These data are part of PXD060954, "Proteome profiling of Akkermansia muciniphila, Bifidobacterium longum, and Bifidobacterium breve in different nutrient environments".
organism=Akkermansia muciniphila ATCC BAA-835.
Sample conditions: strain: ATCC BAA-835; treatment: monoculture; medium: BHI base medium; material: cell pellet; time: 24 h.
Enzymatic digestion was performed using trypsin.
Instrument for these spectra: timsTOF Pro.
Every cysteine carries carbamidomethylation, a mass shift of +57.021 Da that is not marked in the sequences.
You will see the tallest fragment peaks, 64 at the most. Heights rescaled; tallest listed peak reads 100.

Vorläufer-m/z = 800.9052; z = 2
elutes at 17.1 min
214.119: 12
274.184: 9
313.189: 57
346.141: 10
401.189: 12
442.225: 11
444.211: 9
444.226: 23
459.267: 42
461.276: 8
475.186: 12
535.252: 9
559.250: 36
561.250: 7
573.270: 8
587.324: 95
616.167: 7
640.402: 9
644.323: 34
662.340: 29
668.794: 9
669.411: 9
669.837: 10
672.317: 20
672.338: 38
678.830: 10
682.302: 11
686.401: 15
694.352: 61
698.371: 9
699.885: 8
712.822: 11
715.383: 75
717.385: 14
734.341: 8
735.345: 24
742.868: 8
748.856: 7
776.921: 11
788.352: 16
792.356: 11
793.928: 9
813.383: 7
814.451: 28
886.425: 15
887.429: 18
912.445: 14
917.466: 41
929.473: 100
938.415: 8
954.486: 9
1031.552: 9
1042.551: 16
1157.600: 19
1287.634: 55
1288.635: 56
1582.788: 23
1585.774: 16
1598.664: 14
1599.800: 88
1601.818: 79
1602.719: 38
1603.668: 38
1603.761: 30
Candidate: NVVMDIDVQGAGQVR
Confidence in the match: 0.99
Calculated monoisotopic mass: 1599.8039 Da; Precursor error: -5.0 ppm; Backbone bonds with an ion: 10 of 14; Observed mass: 1599.796 Da
Ion assignments:
b2 214.119
y2 274.184
b3 313.189
VMD internal 346.141
b4 444.226
y4 459.267
MDID internal 475.186
b5 559.250
y6 587.324
b6 672.338
y13^2 694.352
y7-NH3 698.371
y7 715.383
y8 814.451
b8 886.425
y9-NH3 912.445
y9 929.473
y10 1042.551
y11 1157.600
y12 1288.635